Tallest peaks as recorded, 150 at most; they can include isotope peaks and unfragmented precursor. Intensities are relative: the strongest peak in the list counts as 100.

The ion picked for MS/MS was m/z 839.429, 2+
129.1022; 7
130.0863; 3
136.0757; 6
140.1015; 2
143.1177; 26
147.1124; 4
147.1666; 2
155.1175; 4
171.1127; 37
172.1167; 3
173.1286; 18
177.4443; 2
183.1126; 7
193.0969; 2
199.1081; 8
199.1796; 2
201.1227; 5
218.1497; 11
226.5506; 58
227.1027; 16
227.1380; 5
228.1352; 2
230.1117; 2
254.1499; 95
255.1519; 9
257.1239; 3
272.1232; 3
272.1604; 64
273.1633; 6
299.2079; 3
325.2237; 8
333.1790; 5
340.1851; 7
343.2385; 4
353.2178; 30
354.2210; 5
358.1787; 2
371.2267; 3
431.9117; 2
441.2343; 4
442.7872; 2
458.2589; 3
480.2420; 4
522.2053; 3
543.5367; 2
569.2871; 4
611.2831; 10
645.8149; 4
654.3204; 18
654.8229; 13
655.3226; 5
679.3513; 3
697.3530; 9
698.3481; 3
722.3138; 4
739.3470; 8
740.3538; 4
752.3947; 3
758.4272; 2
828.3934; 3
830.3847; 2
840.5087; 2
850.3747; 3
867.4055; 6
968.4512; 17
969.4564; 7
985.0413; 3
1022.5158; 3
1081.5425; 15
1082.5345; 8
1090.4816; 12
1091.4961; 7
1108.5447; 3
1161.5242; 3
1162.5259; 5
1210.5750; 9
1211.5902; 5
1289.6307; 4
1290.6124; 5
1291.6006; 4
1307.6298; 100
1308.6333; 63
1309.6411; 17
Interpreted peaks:
147.1124  y1
218.1497  y2
333.1790  y3
480.2420  y4
611.2831  y5
739.3470  y6
867.4055  y7
968.4512  y8
1081.5425  y9
1210.5750  y10
1307.6298  y11
654.3204  y11²⁺
171.1127  b2
272.1604  b3
371.2267  b4
129.1022  y1-H2O
130.0863  y1-NH3
201.1227  y2-NH3
722.3138  y6-NH3
850.3747  y7-NH3
1289.6307  y11-H2O
1290.6124  y11-NH3
645.8149  y11-NH3²⁺
254.1499  b3-H2O
353.2178  b4-H2O
143.1177  a2
199.1081  int PE-CO
227.1027  int PE
230.1117  int TQ
257.1239  int QQ
340.1851  int PEL
441.2343  int PELT
522.2053  int QMFD
697.3530  int PELTQQ
172.1167  b2 13C
255.1519  b3-H2O 13C
273.1633  b3 13C
354.2210  b4-H2O 13C
654.8229  y11²⁺ 13C
655.3226  y11²⁺ 13C2
740.3538  y6 13C
969.4564  y8 13C
1308.6333  y11 13C
1309.6411  y11 13C2
Putative IDs: {"AVTVPELTQQMFDAK": "99%"}
Backbone bonds with an ion: 13 of 14; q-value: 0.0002; Neutral mass: 1676.843 Da

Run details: The sample material stems from Fomitopsis pinicola. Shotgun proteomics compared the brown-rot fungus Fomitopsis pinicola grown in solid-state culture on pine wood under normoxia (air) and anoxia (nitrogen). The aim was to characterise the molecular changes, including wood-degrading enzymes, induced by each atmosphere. The peptides come from proteins digested with trypsin. For these measurements the instrument was Orbitrap Exploris 480.